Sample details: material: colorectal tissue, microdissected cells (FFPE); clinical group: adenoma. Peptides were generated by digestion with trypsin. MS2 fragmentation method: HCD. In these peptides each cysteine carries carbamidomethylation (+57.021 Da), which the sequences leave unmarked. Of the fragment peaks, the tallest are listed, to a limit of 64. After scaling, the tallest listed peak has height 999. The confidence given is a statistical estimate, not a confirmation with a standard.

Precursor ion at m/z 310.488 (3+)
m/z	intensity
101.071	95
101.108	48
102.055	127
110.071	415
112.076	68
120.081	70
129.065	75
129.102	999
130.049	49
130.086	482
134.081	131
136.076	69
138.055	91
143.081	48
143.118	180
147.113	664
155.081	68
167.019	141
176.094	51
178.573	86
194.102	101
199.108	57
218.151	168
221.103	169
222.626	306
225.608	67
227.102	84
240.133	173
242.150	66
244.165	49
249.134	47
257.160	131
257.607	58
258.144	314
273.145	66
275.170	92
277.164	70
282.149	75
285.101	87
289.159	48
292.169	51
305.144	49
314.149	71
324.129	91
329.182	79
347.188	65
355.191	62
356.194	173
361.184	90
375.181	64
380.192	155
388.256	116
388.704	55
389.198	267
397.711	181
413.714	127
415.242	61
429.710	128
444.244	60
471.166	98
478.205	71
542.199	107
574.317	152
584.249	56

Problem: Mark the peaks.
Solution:
129.102: y1-H2O
147.113: y1
130.086: y1-NH3
110.071: imm H
258.144: y2-NH3
397.711: y7-CH4SO++
356.194: y6++
574.317: y5
257.160: y2-H2O
429.710: y7++
102.055: imm E
388.256: y3
542.199: b5
471.166: internal-M(ox)HGE
101.071: imm Q
275.170: y2
324.129: internal-HGE
178.573: b3++
478.205: b5-CH4SO
155.081: b2-CH4SO
347.188: y6-H2O++
101.108: imm K

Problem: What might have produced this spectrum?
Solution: AM(ox)HGELQK (99%)

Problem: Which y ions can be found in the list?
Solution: y1, y2, y3, y5, y6 and y7.